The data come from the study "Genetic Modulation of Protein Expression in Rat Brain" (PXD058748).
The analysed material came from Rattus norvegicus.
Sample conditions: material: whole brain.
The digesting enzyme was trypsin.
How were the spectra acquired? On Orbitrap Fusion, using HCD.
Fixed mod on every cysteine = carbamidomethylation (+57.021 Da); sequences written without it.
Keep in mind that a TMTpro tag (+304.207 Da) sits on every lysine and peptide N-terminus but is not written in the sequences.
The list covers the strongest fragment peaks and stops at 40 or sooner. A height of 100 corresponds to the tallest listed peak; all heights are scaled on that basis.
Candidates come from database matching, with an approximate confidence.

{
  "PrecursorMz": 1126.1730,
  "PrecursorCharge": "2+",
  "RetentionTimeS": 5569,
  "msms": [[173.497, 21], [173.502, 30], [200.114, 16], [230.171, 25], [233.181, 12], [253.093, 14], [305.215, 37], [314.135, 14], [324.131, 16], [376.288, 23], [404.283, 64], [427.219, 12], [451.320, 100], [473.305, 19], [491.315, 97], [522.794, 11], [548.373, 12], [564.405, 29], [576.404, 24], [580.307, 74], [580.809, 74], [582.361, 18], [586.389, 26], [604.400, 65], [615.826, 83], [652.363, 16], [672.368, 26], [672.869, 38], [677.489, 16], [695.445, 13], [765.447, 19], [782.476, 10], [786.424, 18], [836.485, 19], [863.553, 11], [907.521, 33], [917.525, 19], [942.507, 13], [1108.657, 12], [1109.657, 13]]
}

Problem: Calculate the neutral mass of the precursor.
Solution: 2250.331 Da, found by subtracting 1.00728 from the m/z and multiplying the difference by 2.

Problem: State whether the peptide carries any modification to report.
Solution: Nope.

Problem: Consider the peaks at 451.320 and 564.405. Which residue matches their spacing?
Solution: A residue mass of 113.084, that of leucine or isoleucine (L/I), matches the observed gap of 113.085.

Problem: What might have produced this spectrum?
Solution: VSIPTDLIASSGEIIK
Posterior probability: 99%

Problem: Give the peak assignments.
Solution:
| m/z | ion |
|---|---|
| 451.320 | y(1) |
| 491.315 | b(2) |
| 604.400 | b(3) |
| 404.283 | b(1) |
| 305.215 | tag ion |
| 564.405 | y(2) |
| 586.389 | b(3)-H2O |
| 576.404 | a(3) |
| 376.288 | a(1) |
| 473.305 | b(2)-H2O |
| 917.525 | b(6) |
| 677.489 | y(3) |
| 314.135 | int(PTD) |
| 1109.657 | y(8) M+1 |
| 427.219 | int(IPTD) |
| 1108.657 | y(8) |
| 863.553 | y(5) |